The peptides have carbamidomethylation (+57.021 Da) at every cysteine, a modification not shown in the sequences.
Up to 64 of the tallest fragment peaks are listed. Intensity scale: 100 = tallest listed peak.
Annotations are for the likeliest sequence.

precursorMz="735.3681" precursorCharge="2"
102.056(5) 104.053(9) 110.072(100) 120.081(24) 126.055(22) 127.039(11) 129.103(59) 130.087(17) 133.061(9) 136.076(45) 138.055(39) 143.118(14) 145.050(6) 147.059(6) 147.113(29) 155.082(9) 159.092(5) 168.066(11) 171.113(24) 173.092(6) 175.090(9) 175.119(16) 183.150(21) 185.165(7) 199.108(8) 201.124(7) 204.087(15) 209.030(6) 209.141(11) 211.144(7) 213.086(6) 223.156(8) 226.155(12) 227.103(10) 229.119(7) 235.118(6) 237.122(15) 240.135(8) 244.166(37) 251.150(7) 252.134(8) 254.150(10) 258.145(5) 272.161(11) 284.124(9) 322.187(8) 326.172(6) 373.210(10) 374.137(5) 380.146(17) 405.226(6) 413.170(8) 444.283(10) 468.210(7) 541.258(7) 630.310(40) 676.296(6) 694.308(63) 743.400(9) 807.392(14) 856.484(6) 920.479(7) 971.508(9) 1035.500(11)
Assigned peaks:
m/z 147.113: y1 +K
m/z 468.210: y4 +M[Oxidation]SS
m/z 694.308: y6 +PE
m/z 807.392: y7 +L
m/z 920.479: y8 +L
m/z 1035.500: y9 +D
m/z 171.113: b2 +VA
m/z 272.161: b3 +T
m/z 129.103: y1-H2O
m/z 130.087: y1-NH3
m/z 630.310: y6-CH4SO
m/z 676.296: y6-H2O
m/z 856.484: y8-CH4SO
m/z 971.508: y9-CH4SO
m/z 254.150: b3-H2O
m/z 143.118: a2
m/z 244.166: a3
m/z 374.137: internal PEM[Oxidation]
m/z 380.146: internal TYD
m/z 102.056: immonium E
m/z 104.053: immonium M
m/z 136.076: immonium Y
Candidate peptides:
1. VATYDLLPEM[Oxidation]SSK (90%)
Modifications: oxidation on M10
Share of listed intensity explained: 46%
Backbone bonds with an ion: 8 of 12
Order taken from the database: V1-A2, P8-E9, M10-S12

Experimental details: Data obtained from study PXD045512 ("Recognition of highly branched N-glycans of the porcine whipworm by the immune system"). organism=Trichuris suis. Proteins were proteolysed with trypsin. Note that the instrument was Q Exactive.